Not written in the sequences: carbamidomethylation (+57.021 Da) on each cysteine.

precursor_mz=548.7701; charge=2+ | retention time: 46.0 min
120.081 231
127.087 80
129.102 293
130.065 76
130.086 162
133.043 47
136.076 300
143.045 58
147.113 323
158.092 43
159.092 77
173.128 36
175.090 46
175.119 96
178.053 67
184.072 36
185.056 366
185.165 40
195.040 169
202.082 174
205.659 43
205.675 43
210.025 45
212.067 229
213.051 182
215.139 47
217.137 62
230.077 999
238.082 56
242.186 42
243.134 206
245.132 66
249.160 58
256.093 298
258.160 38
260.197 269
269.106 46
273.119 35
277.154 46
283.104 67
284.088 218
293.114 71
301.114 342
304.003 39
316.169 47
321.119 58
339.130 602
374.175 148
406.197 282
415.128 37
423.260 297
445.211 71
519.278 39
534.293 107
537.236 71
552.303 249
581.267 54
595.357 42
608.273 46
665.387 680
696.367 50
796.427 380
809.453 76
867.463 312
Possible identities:
1. DNAMLEYLK [almost certain]
Modified residues: none
Molecular formula: C48H77N11O16S
Intensity explained: 70%
Cleavages seen: 7 of 8
From protein: Ezrin (EZR, P15311)
Observed mass: 1095.526 Da
Residues the ladder does not order: D1-N2
Interpreted peaks:
147.113,y1
260.197,y2
423.260,y3
552.303,y4
665.387,y5
796.427,y6
867.463,y7
230.077,b2
301.114,b3
129.102,y1-H2O
130.086,y1-NH3
242.186,y2-H2O
534.293,y4-H2O
212.067,b2-H2O
213.051,b2-NH3
283.104,b3-H2O
284.088,b3-NH3
415.128,b4-NH3
202.082,a2
273.119,a3
215.139,int. LE-CO
217.137,int. ML-CO
243.134,int. LE
245.132,int. ML
249.160,int. YL-CO
277.154,int. YL
293.114,int. EY
316.169,int. AML
374.175,int. MLE
406.197,int. LEY
445.211,int. AMLE
519.278,int. LEYL
537.236,int. MLEY
136.076,immonium Y

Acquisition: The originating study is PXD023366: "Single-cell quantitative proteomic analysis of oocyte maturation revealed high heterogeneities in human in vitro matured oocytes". Species sampled: Homo sapiens. Conditions of this sample: material: oocyte (single cell); time: metaphase II; treatment: in vitro maturation. The protease here was trypsin. MS instrument: Q Exactive HF | fragmentation: HCD.